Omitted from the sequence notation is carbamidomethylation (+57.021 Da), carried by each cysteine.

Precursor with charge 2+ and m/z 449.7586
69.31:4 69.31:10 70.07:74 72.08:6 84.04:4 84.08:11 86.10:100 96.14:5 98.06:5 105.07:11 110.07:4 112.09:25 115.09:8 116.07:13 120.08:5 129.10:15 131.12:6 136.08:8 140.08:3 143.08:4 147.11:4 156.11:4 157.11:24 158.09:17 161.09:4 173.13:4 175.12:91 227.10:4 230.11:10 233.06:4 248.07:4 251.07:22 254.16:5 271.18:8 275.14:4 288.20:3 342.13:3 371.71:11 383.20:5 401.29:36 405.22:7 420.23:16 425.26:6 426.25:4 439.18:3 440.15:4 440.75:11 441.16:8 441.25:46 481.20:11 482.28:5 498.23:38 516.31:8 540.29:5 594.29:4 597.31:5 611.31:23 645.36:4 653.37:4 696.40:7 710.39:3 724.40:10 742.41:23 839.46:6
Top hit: RPEDLIR (50%); else RPEDILR (50%)
Peak identities (first sequence):
175.12: y1
288.20: y2
401.29: y3
516.31: y4
645.36: y5
742.41: y6
371.71: y6 2+
254.16: b2
383.20: b3
498.23: b4
611.31: b5
724.40: b6
157.11: y1-H2O
158.09: y1-NH3
271.18: y2-NH3
481.20: b4-NH3
594.29: b5-NH3
696.40: a6
440.75: parent-H2O 2+
441.25: parent-NH3 2+
227.10: PE internal
342.13: PED internal
70.07: P immonium
84.04: E-H2O immonium
86.10: L/I immonium
112.09: R-NH3 immonium

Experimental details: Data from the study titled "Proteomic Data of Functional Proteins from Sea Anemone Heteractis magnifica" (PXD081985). Proteins of the sea anemone Heteractis magnifica tentacle and column were profiled by integrating transcriptome and shotgun proteomics to catalogue venom and functional protein families. This deposit holds tissue proteome runs; the tissues were compared descriptively. Sample details: organism: Heteractis magnifica; material: tentacle tissue. Protease for the digest: trypsin. MS2 spectra: HCD, acquired on Q Exactive.